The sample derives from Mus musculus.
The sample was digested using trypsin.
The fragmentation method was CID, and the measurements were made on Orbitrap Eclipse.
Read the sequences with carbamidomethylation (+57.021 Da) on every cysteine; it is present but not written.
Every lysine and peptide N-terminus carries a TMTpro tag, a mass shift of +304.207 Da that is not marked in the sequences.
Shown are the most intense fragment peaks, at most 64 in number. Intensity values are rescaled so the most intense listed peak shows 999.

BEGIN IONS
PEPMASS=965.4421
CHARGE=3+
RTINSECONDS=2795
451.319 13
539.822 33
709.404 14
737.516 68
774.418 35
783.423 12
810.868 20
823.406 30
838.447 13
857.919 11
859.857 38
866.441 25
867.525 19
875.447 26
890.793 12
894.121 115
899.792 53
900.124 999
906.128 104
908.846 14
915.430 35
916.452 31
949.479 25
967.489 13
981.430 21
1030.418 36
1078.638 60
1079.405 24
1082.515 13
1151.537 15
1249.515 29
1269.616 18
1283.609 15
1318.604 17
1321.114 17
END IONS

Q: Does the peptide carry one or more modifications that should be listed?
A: Yes, the peptide has phosphorylation on S5 and phosphorylation on S9.

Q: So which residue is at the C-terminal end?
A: Lysine (K).

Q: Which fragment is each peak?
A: 451.319 y1, 539.822 b4^2, 709.404 y3, 737.516 b1, 774.418 b8-H3PO4^2, 823.406 b8^2, 838.447 y4, 857.919 b9-H3PO4^2, 859.857 y11-H3PO4^2, 908.846 y11^2, 915.430 b10-H3PO4^2, 949.479 y5-H2O, 967.489 y5, 1030.418 y14-H3PO4^2, 1078.638 b4, 1079.405 y14^2, 1082.515 y6, 1151.537 y7-H3PO4, 1249.515 y7

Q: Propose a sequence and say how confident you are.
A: KPEDS(+79.97)ERDS(+79.97)DEEEEK
Match confidence: 99%

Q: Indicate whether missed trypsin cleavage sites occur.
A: It contains 1, located after R7.

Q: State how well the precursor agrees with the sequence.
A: From the calculated m/z, 965.4436, an error of -1.5 ppm follows.

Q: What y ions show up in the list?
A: y1, y3, y4, y5, y6, y7, y11 and y14.

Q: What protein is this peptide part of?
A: AT-rich interactive domain-containing protein 4A (Arid4a, F8VPQ2), residues 537 to 551.